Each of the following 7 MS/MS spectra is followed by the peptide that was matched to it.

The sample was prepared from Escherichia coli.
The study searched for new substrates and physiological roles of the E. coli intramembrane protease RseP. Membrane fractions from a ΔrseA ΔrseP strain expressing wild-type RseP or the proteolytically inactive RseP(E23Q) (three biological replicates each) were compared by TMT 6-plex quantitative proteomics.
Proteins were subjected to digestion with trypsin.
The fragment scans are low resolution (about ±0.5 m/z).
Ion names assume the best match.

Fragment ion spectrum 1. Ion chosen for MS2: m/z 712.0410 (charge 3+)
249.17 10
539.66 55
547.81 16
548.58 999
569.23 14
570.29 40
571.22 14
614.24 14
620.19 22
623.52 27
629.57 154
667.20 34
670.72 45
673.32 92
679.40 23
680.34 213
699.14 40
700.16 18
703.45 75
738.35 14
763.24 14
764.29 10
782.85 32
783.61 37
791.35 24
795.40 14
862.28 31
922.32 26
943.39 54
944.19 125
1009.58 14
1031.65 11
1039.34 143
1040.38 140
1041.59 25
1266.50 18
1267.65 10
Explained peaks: b7++ = 548.58 | b4 = 570.29 | b4 M+1 = 571.22 | b5 = 667.20 | b9++ = 670.72 | y12++ = 782.85 | b13++ = 862.28 | b14++ = 943.39 | y9 = 1039.34
Call: (tmt)-AAPTPAK(tmt)PM(ox)GPNDYMV (prob. 95%)

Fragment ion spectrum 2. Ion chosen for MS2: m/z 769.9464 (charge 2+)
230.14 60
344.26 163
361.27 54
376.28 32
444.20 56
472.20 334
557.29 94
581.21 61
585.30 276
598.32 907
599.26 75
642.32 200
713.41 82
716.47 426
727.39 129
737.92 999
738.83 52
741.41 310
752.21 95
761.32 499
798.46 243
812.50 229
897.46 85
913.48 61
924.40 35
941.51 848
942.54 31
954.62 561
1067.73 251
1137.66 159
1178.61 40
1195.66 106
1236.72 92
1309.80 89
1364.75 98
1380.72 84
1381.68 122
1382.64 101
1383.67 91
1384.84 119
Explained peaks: b1 = 344.26 | a2 = 444.20 | b2 = 472.20 | a3 = 557.29 | y5-NH3 = 581.21 | b3 = 585.30 | y5 = 598.32 | y5 M+1 = 599.26 | b4 = 642.32 | a5 = 713.41 | y6 = 727.39 | b5 = 741.41 | prec-H2O++ = 761.32 | y7 = 798.46 | b6 = 812.50 | y8 = 897.46 | a7 = 913.48 | b7-NH3 = 924.40 | b7 = 941.51 | b7 M+1 = 942.54 | y9 = 954.62 | y10 = 1067.73 | b9 = 1137.66 | y11-NH3 = 1178.61 | y11 = 1195.66 | b10 = 1236.72 | b11 = 1364.75
Call: (tmt)-NQLGVAEPVVQR (prob. 99%)

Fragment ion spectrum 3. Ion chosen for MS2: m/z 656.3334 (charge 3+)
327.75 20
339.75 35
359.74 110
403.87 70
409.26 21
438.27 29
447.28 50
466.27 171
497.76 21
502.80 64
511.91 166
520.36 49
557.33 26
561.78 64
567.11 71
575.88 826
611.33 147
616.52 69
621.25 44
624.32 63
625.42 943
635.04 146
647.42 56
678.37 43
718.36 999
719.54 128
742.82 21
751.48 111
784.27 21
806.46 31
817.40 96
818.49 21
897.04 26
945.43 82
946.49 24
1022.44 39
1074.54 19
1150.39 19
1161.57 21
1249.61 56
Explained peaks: b4++ = 339.75 | y6++ = 359.74 | b5++ = 403.87 | y7++ = 409.26 | a2 = 438.27 | b6++ = 447.28 | b2 = 466.27 | b7-H2O++ = 502.80 | b7++ = 511.91 | b8++ = 575.88 | y5 = 621.25 | b9++ = 625.42 | b4 = 678.37 | y6 = 718.36 | y6 M+1 = 719.54 | y13++ = 751.48 | b5 = 806.46 | y7 = 817.40 | y7 M+1 = 818.49 | b14++ = 897.04 | y8 = 945.43 | y8 M+1 = 946.49 | b7 = 1022.44 | y9 = 1074.54 | y10 = 1161.57 | b9 = 1249.61
Call: (tmt)-VHPDQSEQVPGM(ox)IER (prob. 95%); (tmt)-VHPDQSEQVP(ox)GMIER (prob. 5%)

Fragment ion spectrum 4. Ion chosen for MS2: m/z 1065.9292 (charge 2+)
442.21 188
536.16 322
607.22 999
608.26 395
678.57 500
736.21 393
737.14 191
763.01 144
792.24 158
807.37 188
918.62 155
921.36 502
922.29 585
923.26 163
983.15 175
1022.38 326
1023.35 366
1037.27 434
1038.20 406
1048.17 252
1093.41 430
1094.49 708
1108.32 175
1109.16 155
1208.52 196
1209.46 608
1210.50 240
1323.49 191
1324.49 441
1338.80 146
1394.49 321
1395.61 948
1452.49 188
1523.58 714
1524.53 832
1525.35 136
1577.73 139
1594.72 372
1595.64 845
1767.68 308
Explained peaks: b2-H2O = 442.21 | y5 = 536.16 | y6 or b3 = 607.22 | y7 = 736.21 | y7 M+1 = 737.14 | b5 = 792.24 | y8 = 807.37 | b6 = 921.36 | y9 = 922.29 | y9 M+1 = 923.26 | b7 = 1022.38 | y10 = 1037.27 | b8 = 1093.41 | y11 = 1108.32 | y11 M+1 = 1109.16 | b9 = 1208.52 | y12 = 1209.46 | y12 M+1 = 1210.50 | b10 = 1323.49 | b11 = 1394.49 | y14 = 1452.49 | y15 or b12 = 1523.58 | b13-NH3 = 1577.73 | b13 = 1594.72
Call: (tmt)-DDFANETADDAEAGDSEE picked at isotope +1 (prob. 99%)

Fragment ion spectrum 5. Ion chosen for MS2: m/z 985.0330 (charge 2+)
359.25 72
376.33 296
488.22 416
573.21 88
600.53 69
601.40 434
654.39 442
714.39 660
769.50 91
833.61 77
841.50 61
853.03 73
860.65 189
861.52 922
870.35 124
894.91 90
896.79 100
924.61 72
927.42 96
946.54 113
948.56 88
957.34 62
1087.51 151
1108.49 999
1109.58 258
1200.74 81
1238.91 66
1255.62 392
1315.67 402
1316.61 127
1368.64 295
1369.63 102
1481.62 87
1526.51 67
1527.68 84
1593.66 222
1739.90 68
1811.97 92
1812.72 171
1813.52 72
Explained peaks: y1 = 376.33 | b2 = 488.22 | a3 = 573.21 | b3 = 601.40 | y3 = 654.39 | b4 = 714.39 | y4 = 769.50 | a5 = 833.61 | b5 = 861.52 | b7 = 1087.51 | y7 = 1108.49 | y7 M+1 = 1109.58 | b8 = 1200.74 | y8 = 1255.62 | b9 = 1315.67 | b9 M+1 = 1316.61 | y9 = 1368.64 | y9 M+1 = 1369.63 | y10 = 1481.62 | b11 = 1593.66
Call: (tmt)-EQ(deam)IIFPEIDYDK(tmt) (prob. 99%)

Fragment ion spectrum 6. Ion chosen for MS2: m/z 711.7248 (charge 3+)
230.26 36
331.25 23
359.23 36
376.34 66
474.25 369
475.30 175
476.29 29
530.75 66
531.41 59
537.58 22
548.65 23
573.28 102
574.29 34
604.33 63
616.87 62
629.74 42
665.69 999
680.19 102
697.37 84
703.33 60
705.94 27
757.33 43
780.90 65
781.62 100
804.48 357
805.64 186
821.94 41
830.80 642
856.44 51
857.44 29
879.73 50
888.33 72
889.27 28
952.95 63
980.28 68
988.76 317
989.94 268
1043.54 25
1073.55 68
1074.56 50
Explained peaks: a1 = 331.25 | y1 = 376.34 | b2 = 474.25 | y2 = 475.30 | y2 M+1 = 476.29 | b7++ = 530.75 | b3 = 573.28 | b3 M+1 = 574.29 | y3 = 604.33 | b10++ = 665.69 | y10-H2O++ or y10-NH3++ = 680.19 | y4 = 703.33 | b5 = 757.33 | y12++ = 780.90 | y5 = 804.48 | y5 M+1 = 805.64 | y13++ = 830.80 | b7-NH3 = 1043.54 | y8 = 1073.55 | y8 M+1 = 1074.56
Call: (tmt)-Q(deam)DVPSFRPGDTVEVK(tmt) (prob. 98%)

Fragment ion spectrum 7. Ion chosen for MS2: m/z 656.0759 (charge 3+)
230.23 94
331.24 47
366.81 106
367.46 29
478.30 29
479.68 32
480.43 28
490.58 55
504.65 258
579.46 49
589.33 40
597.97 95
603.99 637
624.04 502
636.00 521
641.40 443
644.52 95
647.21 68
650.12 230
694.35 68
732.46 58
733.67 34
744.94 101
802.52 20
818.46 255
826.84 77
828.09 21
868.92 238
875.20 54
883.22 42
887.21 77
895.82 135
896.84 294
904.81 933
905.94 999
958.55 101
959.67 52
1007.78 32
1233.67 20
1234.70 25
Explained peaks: b1 = 331.24 | y4++ = 366.81 | b2 = 478.30 | y6++ = 479.68 | b5++ = 504.65 | b3 = 579.46 | b10+++ = 597.97 | y4 = 732.46 | y9++ = 744.94 | y10++ = 818.46 | b10-H2O++ = 887.21 | b10++ = 895.82 | y6 = 958.55 | y6 M+1 = 959.67 | b5 = 1007.78 | b7 = 1233.67
Call: (tmt)-TFTAK(tmt)PETVK(tmt)R picked at isotope +1 (prob. 99%)